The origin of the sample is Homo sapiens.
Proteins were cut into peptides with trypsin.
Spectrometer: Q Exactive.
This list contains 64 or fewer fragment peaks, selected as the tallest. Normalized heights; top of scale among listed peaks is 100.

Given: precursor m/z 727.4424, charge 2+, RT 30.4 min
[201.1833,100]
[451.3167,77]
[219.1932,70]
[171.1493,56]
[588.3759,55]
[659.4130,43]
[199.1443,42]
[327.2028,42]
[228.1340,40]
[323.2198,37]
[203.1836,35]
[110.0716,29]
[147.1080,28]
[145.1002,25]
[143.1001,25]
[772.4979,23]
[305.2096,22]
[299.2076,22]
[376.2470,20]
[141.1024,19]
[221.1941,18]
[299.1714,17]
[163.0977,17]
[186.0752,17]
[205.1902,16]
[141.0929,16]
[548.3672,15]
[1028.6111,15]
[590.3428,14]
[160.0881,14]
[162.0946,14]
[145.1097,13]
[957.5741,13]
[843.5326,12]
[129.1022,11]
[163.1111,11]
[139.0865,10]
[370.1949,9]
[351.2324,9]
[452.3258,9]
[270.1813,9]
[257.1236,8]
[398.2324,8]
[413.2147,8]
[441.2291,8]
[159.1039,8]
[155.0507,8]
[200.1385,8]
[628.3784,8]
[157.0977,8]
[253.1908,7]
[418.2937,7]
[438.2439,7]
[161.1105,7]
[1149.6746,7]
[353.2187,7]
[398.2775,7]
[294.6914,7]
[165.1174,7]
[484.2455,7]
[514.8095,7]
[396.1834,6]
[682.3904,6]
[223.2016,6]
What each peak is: {"451.3167": "y1+ +K(+304.21)", "588.3759": "y2+ +H", "659.4130": "y3+ +A", "772.4979": "y4+ +L", "843.5326": "y5+ +A", "957.5741": "y6+ +N", "1028.6111": "y7+ +A", "514.8095": "y7++", "628.3784": "y10++ +AGV", "199.1443": "b2+ +VV", "270.1813": "b3+ +A", "327.2028": "b4+ +G", "682.3904": "b8+", "171.1493": "a2+", "299.2076": "a4+", "228.1340": "int(VAG)", "257.1236": "int(ANA)", "299.1714": "int(NAL)", "110.0716": "immonium H", "305.2096": "whole tag"}
Ranked matches:
1. VVAGVANALAHK(+304.21), probability 99%
PTMs: an iTRAQ 8-plex tag on K12 | Precursor error: -1.2 ppm | Intensity explained: 43% | Bonds covered: 10 of 11 | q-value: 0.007 | Neutral mass: 1452.870 Da | Residues whose order the peaks leave open: none